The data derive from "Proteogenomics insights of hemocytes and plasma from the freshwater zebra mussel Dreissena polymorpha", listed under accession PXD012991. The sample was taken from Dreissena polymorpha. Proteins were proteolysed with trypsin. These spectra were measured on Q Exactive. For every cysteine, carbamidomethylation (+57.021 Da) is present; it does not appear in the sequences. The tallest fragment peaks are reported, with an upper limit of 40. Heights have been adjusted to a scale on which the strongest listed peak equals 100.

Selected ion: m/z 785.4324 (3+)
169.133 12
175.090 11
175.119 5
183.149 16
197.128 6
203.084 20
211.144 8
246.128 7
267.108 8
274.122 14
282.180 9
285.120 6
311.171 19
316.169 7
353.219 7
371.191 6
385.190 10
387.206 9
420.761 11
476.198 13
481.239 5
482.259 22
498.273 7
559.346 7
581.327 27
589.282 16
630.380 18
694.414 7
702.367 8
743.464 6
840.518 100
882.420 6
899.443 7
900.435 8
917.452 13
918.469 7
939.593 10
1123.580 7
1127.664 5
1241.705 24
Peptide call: AMICIITNPVNSTVPIAAEVLK
Confidence: very strong
Modifications: only the fixed ones
Monoisotopic mass: 2353.2749 Da
Mass error: +0.2 ppm
Intensity explained: 87%
Cleavages seen: 13 of 21
Source protein: Malate dehydrogenase (DPMN_015917, A0A9D4S426)
Position in protein: 135-156
Species: Dreissena polymorpha
Annotated peaks:
169.133 12 int. PV-CO
175.090 11 a2+
175.119 5 ?
183.149 16 int. PI-CO
197.128 6 int. PV
203.084 20 b2+
211.144 8 int. PI
246.128 7 int. IC-CO
267.108 8 ?
274.122 14 int. IC
282.180 9 int. PIA
285.120 6 ?
311.171 19 int. NPV
316.169 7 b3+
353.219 7 int. PIAA
371.191 6 int. AAEV
385.190 10 ?
387.206 9 int. ICI
420.761 11 y8++
476.198 13 b4+
481.239 5 ?
482.259 22 int. PIAAE
498.273 7 ?
559.346 7 y5+
581.327 27 int. PIAAEV
589.282 16 b5+
630.380 18 y6+
694.414 7 ?
702.367 8 b6+
743.464 6 y7+
840.518 100 y8+
882.420 6 ?
899.443 7 b8-H2O+
900.435 8 b8-NH3+
917.452 13 b8+
918.469 7 ?
939.593 10 y9+
1123.580 7 ?
1127.664 5 y11+
1241.705 24 y12+